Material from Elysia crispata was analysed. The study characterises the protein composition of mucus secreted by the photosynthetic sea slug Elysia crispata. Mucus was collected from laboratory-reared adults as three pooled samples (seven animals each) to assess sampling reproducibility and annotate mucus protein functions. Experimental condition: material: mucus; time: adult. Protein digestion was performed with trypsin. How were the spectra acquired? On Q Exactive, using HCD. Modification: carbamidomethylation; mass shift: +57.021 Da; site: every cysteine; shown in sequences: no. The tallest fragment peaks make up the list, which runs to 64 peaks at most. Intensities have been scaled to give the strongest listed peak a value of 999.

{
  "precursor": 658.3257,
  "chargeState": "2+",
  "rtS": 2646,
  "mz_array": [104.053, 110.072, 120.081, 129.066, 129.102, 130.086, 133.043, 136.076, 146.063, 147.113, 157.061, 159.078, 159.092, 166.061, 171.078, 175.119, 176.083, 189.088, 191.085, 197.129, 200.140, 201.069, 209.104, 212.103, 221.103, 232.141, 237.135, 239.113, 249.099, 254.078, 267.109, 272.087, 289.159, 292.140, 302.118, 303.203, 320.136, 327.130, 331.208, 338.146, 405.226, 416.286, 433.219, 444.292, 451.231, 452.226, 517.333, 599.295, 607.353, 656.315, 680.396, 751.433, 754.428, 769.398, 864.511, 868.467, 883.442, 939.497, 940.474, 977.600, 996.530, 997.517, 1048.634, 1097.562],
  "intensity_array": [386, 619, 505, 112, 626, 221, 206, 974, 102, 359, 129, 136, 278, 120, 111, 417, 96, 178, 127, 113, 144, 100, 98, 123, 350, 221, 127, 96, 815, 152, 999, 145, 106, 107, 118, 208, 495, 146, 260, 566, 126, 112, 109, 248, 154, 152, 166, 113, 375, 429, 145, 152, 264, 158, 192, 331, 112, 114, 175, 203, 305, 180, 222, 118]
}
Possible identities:
- MSTGANFYIVGR: 99%
Modifications: none
Molecular formula: C58H90N16O17S
Theoretical neutral mass: 1314.6391 Da
Explained intensity: 31%
Bond coverage: 10 of 11
From protein: Uncharacterized protein (RRG08_062073, A0AAE0ZI26)
Protein positions: 629-640
Species: Elysia crispata
Assignments: {"immonium M": 104.053, "immonium F": 120.081, "immonium Y": 136.076, "y1": 175.119, "a2": 191.085, "b2-H2O": 201.069, "y2": 232.141, "b3-H2O": 302.118, "y3": 331.208, "y4": 444.292, "y5": 607.353, "y6": 754.428, "y7": 868.467, "y8": 939.497, "y9": 996.530, "y10": 1097.562}
Apparently also in the isolation window: EHALLAYTLGVK [z=2] - y1 147.113, b2 267.109, y3 303.203, b3 338.146, y4 416.286, b4 451.231, y5 517.333, y6 680.396, y7 751.433, y9 977.600, y10 1048.634